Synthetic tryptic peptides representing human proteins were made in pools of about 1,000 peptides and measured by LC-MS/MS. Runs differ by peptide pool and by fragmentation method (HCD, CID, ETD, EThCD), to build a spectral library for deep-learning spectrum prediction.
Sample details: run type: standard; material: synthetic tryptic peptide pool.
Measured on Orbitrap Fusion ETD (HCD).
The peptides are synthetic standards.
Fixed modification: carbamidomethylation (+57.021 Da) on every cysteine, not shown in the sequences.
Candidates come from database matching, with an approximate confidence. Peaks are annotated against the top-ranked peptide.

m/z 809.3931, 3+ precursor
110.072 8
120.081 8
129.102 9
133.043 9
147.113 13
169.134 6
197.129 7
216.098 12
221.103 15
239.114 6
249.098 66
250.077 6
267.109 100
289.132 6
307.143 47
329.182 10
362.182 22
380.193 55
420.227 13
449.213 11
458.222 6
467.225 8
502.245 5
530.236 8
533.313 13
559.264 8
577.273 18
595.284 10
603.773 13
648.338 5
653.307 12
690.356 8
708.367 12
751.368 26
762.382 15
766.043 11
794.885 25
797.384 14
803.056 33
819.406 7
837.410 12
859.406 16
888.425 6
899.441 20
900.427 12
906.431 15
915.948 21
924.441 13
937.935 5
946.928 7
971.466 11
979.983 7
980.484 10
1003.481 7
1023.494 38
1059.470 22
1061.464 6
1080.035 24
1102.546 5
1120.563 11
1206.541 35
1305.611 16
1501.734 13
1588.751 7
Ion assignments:
ion	m/z
imm. H	110.072
imm. F	120.081
y1-H2O	129.102
imm. C(cam)	133.043
y1	147.113
internal PV-CO	169.134
internal PV	197.129
internal SQ	216.098
a2	239.114
b2-H2O	249.098
b2	267.109
y2-H2O	289.132
y2	307.143
internal LSQ	329.182
b3-H2O	362.182
b3	380.193
y3	420.227
b4-H2O	449.213
internal SQLE	458.222
b4	467.225
b9-H2O++	502.245
y8++	530.236
y4	533.313
b5-H2O	577.273
b5	595.284
y9++	603.773
y5	648.338
y10++	653.307
b6-H2O	690.356
b6	708.367
y12++	751.368
y6	762.382
y19+++	766.043
y13++	794.885
p-H2O+++	803.056
b7-H2O	819.406
b7	837.410
y14++	859.406
y7	899.441
b8-H2O	906.431
y15++	915.948
b8	924.441
b16-H2O++	937.935
b16++	946.928
y16-NH3++	971.466
y16++	979.983
y16++ M+1	980.484
b17++	1003.481
y17++	1023.494
y8	1059.470
y18++	1080.035
b10-H2O	1102.546
b10	1120.563
y9	1206.541
y10	1305.611
y12	1501.734
y13	1588.751
Proposed sequence: EHLSQLESPVVFCHNDLLCK via the M+1 peak, 0.90
Matched intensity: 93%
Cleavages seen: 18 of 19
Residues whose order the peaks leave open: P9-V10